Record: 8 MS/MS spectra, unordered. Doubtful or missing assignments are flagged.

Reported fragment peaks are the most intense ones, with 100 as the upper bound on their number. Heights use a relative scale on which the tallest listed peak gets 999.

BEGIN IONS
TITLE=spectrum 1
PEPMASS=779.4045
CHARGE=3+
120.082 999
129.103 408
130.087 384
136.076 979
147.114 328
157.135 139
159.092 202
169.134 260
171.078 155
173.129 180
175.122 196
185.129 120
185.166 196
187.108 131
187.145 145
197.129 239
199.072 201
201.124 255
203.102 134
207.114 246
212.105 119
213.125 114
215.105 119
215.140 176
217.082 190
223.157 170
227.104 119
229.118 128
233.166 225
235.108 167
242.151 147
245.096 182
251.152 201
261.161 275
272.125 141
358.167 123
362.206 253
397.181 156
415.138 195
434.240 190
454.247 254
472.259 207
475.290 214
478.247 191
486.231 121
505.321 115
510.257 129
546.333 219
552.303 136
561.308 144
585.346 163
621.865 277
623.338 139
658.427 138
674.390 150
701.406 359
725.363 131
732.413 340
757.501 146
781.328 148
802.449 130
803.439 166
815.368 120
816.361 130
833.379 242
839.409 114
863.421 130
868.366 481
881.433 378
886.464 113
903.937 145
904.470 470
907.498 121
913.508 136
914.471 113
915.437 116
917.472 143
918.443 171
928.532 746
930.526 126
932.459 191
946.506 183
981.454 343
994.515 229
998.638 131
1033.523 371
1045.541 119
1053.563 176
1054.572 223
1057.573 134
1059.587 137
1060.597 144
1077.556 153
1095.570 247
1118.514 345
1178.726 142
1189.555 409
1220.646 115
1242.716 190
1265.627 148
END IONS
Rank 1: VTNW[Dioxidation]SNVVIAYEPVWAIGTGK
Reliability: 80%
Close rivals: none found
Fragment matches:
* 129.103 = y(1)-H2O+
* 130.087 = y(1)-NH3+
* 136.076 = Y immonium
* 147.114 = y(1)+
* 159.092 = W immonium
* 173.129 = a(2)+
* 187.108 = y(2)-NH3+
* 201.124 = b(2)+
* 242.151 = AIG internal
* 362.206 = y(4)+
* 454.247 = PVWA internal
* 475.290 = y(5)+
* 546.333 = y(6)+
* 732.413 = y(7)+
* 815.368 = b(7)-H2O+
* 816.361 = b(7)-NH3+
* 833.379 = b(7)+
* 915.437 = b(8)-NH3+
* 928.532 = y(9)+
* 932.459 = b(8)+
* 1045.541 = b(9)+
* 1057.573 = y(10)+
* 1220.646 = y(11)+

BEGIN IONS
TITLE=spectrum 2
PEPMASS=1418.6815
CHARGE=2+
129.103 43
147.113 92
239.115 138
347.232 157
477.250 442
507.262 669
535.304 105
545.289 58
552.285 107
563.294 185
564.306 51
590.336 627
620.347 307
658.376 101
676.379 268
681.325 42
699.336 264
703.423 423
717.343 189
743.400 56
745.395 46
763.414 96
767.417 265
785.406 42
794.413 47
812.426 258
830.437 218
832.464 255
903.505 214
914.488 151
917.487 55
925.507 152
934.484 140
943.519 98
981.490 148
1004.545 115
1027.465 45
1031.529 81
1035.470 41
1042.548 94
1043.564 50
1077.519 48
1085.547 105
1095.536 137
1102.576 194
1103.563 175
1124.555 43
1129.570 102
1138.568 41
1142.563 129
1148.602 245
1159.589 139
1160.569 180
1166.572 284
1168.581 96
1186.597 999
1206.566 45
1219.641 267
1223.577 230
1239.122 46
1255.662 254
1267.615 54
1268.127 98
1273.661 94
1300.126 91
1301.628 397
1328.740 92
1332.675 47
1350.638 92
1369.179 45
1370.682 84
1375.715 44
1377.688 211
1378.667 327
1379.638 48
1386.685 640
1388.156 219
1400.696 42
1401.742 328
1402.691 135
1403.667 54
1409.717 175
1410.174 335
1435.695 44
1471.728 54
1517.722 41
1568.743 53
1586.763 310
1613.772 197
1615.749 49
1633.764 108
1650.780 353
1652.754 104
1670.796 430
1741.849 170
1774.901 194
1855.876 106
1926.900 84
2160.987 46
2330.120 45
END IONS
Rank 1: HTGPGILSM[Oxidation]ANAGPNTN[Deamidated]GSQFFIC[Carbamidomethyl]TVK
Reliability: 99%
Close rivals: none found
Fragment matches:
* 129.103 = y(1)-H2O+
* 147.113 = y(1)+
* 239.115 = b(2)+
* 347.232 = y(3)+
* 507.262 = y(4)+
* 535.304 = a(6)+
* 545.289 = b(6)-H2O+
* 563.294 = b(6)+
* 620.347 = y(5)+
* 658.376 = b(7)-H2O+
* 676.379 = b(7)+
* 745.395 = b(8)-H2O+
* 763.414 = b(8)+
* 767.417 = y(6)+
* 914.488 = y(7)+
* 917.487 = b(10)-CH4SO+
* 981.490 = b(10)+
* 1031.529 = b(11)-CH4SO+
* 1035.470 = b(21)++
* 1042.548 = y(8)+
* 1077.519 = b(11)-H2O+
* 1095.536 = b(11)+
* 1102.576 = b(12)-CH4SO+
* 1129.570 = y(9)+
* 1138.568 = a(12)+
* 1159.589 = b(13)-CH4SO+
* 1166.572 = b(12)+
* 1168.581 = y(10)-H2O+
* 1186.597 = y(10)+
* 1206.566 = b(13)-NH3+
* 1223.577 = b(13)+
* 1301.628 = y(11)+
* 1370.682 = b(15)-CH4SO+
* 1386.685 = precursor-CH4SO++
* 1402.691 = y(12)+
* 1410.174 = precursor-NH3++
* 1517.722 = b(16)-H2O+
* 1586.763 = b(17)-CH4SO+
* 1613.772 = y(14)+
* 1650.780 = b(17)+
* 1670.796 = y(15)+
* 1741.849 = y(16)+
* 1855.876 = y(17)+
* 1926.900 = y(18)+
* 2160.987 = y(20)+
* 2330.120 = b(23)+

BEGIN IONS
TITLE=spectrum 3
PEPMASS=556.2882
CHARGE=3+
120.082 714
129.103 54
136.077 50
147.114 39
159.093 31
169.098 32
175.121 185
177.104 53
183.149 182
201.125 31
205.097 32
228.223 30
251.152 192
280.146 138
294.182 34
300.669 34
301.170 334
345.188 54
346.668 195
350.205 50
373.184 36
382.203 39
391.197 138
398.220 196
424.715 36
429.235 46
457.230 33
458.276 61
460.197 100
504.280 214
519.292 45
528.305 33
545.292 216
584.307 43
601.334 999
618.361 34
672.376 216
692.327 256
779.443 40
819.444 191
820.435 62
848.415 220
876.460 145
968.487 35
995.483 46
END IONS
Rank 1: LHFFM[Oxidation]VGFAPLTS[Formyl]R
Reliability: 70%
Close rivals: LHFFM[Oxidation]VGFAPLT[Formyl]SR, 20%
The site of the modification is ambiguous.
Fragment matches under the best match:
* 120.082 = F immonium
* 169.098 = AP internal
* 175.121 = y(1)+
* 177.104 = GF-CO internal
* 205.097 = GF internal
* 251.152 = b(2)+
* 301.170 = y(5)++
* 346.668 = b(5)++
* 373.184 = y(3)-H2O+
* 391.197 = y(3)+
* 398.220 = b(3)+
* 424.715 = b(7)++
* 504.280 = y(4)+
* 545.292 = b(4)+
* 584.307 = y(5)-NH3+
* 601.334 = y(5)+
* 672.376 = y(6)+
* 692.327 = b(5)+
* 819.444 = y(7)+
* 848.415 = b(7)+
* 876.460 = y(8)+
* 995.483 = b(8)+

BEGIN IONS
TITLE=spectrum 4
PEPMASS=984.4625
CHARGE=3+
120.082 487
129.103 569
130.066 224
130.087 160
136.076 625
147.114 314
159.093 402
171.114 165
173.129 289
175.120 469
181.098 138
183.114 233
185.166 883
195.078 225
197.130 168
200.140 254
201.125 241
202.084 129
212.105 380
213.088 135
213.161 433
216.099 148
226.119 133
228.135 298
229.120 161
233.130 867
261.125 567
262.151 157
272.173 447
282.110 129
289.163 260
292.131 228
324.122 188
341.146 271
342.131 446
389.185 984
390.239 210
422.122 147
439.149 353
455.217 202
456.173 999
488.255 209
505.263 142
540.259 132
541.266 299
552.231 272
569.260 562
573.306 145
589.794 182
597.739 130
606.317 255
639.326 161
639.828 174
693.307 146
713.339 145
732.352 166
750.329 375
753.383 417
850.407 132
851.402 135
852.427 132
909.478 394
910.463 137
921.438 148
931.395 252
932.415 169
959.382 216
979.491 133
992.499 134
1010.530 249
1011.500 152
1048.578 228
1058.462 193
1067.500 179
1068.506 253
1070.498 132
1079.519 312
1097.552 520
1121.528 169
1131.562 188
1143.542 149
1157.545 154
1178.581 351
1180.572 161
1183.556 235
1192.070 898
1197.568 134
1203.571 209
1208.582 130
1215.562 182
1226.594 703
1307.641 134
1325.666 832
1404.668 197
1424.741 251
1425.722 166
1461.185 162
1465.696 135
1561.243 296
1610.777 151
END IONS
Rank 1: unassigned

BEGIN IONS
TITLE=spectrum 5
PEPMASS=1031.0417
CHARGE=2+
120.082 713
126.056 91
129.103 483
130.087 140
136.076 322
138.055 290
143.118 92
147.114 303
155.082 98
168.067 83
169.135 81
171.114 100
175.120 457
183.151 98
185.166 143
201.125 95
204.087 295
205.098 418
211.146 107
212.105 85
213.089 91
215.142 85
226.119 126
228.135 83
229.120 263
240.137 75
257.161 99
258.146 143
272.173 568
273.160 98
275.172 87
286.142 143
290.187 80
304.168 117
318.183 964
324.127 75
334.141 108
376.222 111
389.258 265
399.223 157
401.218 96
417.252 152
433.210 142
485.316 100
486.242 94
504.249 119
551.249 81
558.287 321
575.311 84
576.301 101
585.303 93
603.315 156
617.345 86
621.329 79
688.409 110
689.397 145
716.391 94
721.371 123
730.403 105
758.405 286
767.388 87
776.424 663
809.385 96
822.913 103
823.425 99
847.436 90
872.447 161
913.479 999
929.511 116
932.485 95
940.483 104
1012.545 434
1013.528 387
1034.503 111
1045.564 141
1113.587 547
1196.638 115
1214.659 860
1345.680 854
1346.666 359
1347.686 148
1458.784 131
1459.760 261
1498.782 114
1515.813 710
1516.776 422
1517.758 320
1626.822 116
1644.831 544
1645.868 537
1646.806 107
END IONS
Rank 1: FGIVEGLMTTVHSIT[Formyl]ATQK
Reliability: 80%
Close rivals: FGIVEGLMTTVHSITAT[Formyl]QK, 10%
The site of the modification is ambiguous.
Fragment matches under the best match:
* 120.082 = F immonium
* 129.103 = y(1)-H2O+
* 130.087 = y(1)-NH3+
* 143.118 = GI-CO internal
* 147.114 = y(1)+
* 171.114 = GI internal
* 201.125 = TV internal
* 205.098 = b(2)+
* 229.120 = VE internal
* 257.161 = y(2)-H2O+
* 258.146 = y(2)-NH3+
* 275.172 = y(2)+
* 286.142 = VEG internal
* 290.187 = a(3)+
* 318.183 = b(3)+
* 376.222 = y(3)+
* 389.258 = a(4)+
* 399.223 = GIVE internal
* 417.252 = b(4)+
* 433.210 = MTTV internal
* 558.287 = y(5)-H2O+
* 576.301 = y(5)+
* 585.303 = b(6)-H2O+
* 603.315 = b(6)+
* 688.409 = a(7)+
* 716.391 = b(7)+
* 721.371 = y(13)-NH3++
* 758.405 = y(14)++
* 776.424 = y(7)+
* 822.913 = y(15)++
* 847.436 = b(8)+
* 872.447 = y(16)++
* 913.479 = y(8)+
* 1012.545 = y(9)+
* 1113.587 = y(10)+
* 1196.638 = y(11)-H2O+
* 1214.659 = y(11)+
* 1345.680 = y(12)+
* 1458.784 = y(13)+
* 1498.782 = y(14)-NH3+
* 1515.813 = y(14)+
* 1626.822 = y(15)-H2O+
* 1644.831 = y(15)+

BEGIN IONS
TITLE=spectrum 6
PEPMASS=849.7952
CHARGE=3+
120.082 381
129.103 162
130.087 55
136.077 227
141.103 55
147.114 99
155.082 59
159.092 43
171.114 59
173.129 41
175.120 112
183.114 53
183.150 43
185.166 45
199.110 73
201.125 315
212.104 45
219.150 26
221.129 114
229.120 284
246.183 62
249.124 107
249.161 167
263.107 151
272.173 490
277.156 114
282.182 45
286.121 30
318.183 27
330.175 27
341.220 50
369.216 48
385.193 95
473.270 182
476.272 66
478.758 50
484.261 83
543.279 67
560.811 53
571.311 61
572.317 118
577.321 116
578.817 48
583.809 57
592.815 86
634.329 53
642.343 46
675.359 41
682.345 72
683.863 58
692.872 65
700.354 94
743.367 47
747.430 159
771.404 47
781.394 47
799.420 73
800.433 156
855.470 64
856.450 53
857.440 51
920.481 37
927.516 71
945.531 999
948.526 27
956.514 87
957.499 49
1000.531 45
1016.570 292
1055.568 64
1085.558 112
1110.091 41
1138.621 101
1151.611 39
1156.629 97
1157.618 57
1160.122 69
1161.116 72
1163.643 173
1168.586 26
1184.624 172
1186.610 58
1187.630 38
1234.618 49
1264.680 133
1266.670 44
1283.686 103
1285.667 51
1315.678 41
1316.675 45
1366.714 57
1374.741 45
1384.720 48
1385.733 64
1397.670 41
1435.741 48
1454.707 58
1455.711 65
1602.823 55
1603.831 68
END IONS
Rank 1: VET[Dehydrated]GMIKRGMVVTFAPTGLTTEVK
Reliability: 75%
Close rivals: none found
Fragment matches:
* 120.082 = F immonium
* 129.103 = y(1)-H2O+
* 130.087 = y(1)-NH3+
* 147.114 = y(1)+
* 171.114 = GL internal
* 199.110 = PT internal
* 201.125 = a(2)+
* 221.129 = TF-CO internal
* 229.120 = b(2)+
* 246.183 = y(2)+
* 249.124 = TF internal
* 369.216 = PTGL internal
* 385.193 = T[Dehydrated]GMI internal
* 473.270 = y(9)++
* 476.272 = y(4)+
* 543.279 = b(10)++
* 571.311 = PTGLTT internal
* 577.321 = y(5)+
* 583.809 = b(11)-H2O++
* 592.815 = b(11)++
* 642.343 = b(12)++
* 683.863 = b(13)-H2O++
* 692.872 = b(13)++
* 747.430 = y(7)+
* 920.481 = b(18)-H2O++
* 927.516 = y(9)-H2O+
* 945.531 = y(9)+
* 1016.570 = y(10)+
* 1085.558 = b(10)+
* 1110.091 = y(21)-NH3++
* 1151.611 = b(22)++
* 1156.629 = a(11)+
* 1160.122 = y(22)++
* 1163.643 = y(11)+
* 1184.624 = b(11)+
* 1264.680 = y(12)+
* 1266.670 = b(12)-NH3+
* 1283.686 = b(12)+
* 1366.714 = b(13)-H2O+
* 1384.720 = b(13)+
* 1385.733 = b(13)+ iso1
* 1602.823 = b(15)+
* 1603.831 = b(15)+ iso1

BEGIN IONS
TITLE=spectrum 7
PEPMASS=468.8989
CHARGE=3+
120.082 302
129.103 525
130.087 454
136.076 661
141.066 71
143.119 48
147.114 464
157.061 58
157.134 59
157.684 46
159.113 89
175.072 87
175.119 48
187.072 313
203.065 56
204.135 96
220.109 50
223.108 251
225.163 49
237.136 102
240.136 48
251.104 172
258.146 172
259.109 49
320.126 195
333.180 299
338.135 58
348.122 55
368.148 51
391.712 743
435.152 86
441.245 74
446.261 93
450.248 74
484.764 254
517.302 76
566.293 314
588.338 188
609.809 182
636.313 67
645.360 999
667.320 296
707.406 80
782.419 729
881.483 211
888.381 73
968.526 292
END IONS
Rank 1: AN[Deamidated]SYSVHGAALGEK
Reliability: 99%
Close rivals: none found
Fragment matches:
* 129.103 = y(1)-H2O+
* 130.087 = y(1)-NH3+
* 136.076 = Y immonium
* 147.114 = y(1)+
* 175.072 = N[Deamidated]S-CO internal
* 187.072 = b(2)+
* 203.065 = N[Deamidated]S internal
* 223.108 = SY-CO internal
* 237.136 = VH internal
* 251.104 = SY internal
* 258.146 = y(2)-H2O+
* 320.126 = SYS-H2O internal
* 333.180 = y(3)+
* 338.135 = SYS internal
* 391.712 = y(8)++
* 441.245 = y(9)++
* 446.261 = y(4)+
* 484.764 = y(10)++
* 517.302 = y(5)+
* 566.293 = y(11)++
* 588.338 = y(6)+
* 609.809 = y(12)++
* 645.360 = y(7)+
* 667.320 = y(13)++
* 782.419 = y(8)+
* 881.483 = y(9)+
* 888.381 = b(9)+
* 968.526 = y(10)+

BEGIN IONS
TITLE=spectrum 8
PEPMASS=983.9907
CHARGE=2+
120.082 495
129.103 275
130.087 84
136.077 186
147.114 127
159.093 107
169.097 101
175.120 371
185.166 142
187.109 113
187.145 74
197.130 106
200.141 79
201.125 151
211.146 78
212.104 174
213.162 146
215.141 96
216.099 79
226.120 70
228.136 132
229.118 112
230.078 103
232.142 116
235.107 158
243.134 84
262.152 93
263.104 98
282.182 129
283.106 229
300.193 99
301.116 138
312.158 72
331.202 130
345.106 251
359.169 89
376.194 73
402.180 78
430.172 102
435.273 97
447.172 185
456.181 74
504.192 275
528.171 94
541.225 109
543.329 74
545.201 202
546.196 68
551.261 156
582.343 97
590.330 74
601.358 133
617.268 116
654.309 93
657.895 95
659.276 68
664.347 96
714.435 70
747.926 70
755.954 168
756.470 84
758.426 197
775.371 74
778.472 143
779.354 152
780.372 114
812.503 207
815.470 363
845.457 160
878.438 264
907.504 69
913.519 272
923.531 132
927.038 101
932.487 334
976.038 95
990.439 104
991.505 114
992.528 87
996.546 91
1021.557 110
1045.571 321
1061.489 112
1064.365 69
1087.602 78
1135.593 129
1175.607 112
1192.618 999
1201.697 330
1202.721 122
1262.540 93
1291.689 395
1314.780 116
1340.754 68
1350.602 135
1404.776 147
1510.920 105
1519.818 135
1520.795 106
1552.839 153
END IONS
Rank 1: EGNFDLVGNNT[Formyl]PVFFIR
Reliability: 90%
Close rivals: none found
Fragment matches:
* 120.082 = F immonium
* 175.120 = y(1)+
* 283.106 = b(3)-H2O+
* 301.116 = b(3)+
* 430.172 = b(4)-H2O+
* 435.273 = y(3)+
* 545.201 = b(5)-H2O+
* 546.196 = b(5)-NH3+
* 582.343 = y(4)+
* 659.276 = b(6)-NH3+
* 775.371 = b(7)+
* 778.472 = y(6)+
* 907.504 = y(7)+
* 1021.557 = y(8)+
* 1135.593 = y(9)+
* 1175.607 = y(10)-NH3+
* 1192.618 = y(10)+
* 1291.689 = y(11)+
* 1404.776 = y(12)+
* 1519.818 = y(13)+

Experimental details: The sample was obtained from Arabidopsis thaliana. Proteolysis: trypsin. Instrument for these spectra: Q Exactive.